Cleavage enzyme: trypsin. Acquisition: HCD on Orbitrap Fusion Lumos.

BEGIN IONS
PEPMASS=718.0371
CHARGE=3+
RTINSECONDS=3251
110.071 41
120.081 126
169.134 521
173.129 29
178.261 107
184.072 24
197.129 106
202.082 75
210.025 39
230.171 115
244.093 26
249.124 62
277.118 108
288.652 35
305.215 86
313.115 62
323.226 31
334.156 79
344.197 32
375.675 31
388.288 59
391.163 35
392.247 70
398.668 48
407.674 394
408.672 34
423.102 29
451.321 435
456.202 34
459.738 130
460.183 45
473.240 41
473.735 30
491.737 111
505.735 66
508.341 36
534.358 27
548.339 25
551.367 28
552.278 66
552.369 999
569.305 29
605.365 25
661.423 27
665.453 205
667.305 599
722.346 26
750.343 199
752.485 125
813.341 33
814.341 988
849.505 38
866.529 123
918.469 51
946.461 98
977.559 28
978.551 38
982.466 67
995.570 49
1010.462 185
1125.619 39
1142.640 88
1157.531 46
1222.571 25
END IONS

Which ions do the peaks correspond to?
y1: 451.321
y2: 552.369
y3: 665.453
y4: 752.485
y5: 866.529
y6: 995.570
y7: 1142.640
b1: 392.247
b2: 552.278
b3: 667.305
b4: 814.341
b6: 1010.462
b7: 1157.531
y2-H2O: 534.358
y5-NH3: 849.505
y6-H2O: 977.559
y6-NH3: 978.551
y7-NH3: 1125.619
b4-CH4SO: 750.343
b6-CH4SO: 946.461
b8-CH4SO: 1222.571
a6: 982.466
internal PV-CO: 169.134
internal NS-H2O: 184.072
internal PV: 197.129
internal NS: 202.082
internal EN: 244.093
internal FE-CO: 249.124
internal FE: 277.118
internal PVF: 344.197
internal FEN: 391.163
internal C[+57.0215]DM[+15.9949]: 423.102
internal PVFE: 473.240
immonium F: 120.081
whole tag: 305.215

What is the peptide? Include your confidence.
[+304.2071]-SC[+57.0215]DM[+15.9949]PVFENSITK[+304.2071]
Conf.: near certain
Other contenders: none